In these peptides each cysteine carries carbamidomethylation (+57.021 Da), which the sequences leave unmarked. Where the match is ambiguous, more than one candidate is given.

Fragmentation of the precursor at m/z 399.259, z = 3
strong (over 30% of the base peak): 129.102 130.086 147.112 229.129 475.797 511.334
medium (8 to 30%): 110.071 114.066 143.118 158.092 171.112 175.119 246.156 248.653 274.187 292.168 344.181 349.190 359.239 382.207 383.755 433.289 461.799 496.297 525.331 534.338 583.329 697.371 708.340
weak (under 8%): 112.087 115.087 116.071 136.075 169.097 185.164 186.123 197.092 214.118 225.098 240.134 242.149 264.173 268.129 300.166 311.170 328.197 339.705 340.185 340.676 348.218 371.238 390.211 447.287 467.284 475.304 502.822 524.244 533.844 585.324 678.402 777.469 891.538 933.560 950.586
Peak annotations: 147.112 = y1 +K, 371.238 = b3 +RTL, 186.123 = b3²⁺, 264.173 = b4²⁺ +R, 348.218 = b6²⁺ +PA, 447.287 = b8²⁺ +VV, 950.586 = b9 +G, 475.797 = b9²⁺, 525.331 = b10²⁺ +V, 129.102 = y1-H2O, 130.086 = y1-NH3, 678.402 = b6-NH3, 339.705 = b6-NH3²⁺, 777.469 = b7-NH3, 933.560 = b9-NH3, 467.284 = b9-NH3²⁺, 112.087 = imm(R-NH3)
Top candidate: RTLRPAVVGVK
Probability: 99%
Chemical formula: C53H98N18O13 | Matched intensity: 36% | Cleavages seen: 6 of 10 | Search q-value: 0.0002 | Organism: Homo sapiens | Order taken from the database: R1-L3, P5-A6

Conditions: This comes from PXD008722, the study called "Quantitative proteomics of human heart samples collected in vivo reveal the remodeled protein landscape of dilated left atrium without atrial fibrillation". Sample organism: Homo sapiens. Tissue homogenized, TCA precipitated, reduced/alkylated, Lys-C/trypsin in-solution digest, C18 SepPak desalting, high-pH reversed-phase prefractionation into 12 fractions; nano-LC C18 1 h gradient, Q Exactive HF, positive ESI, data-dependent Top12 HCD. Cleavage enzyme: trypsin. Fragmentation technique: HCD.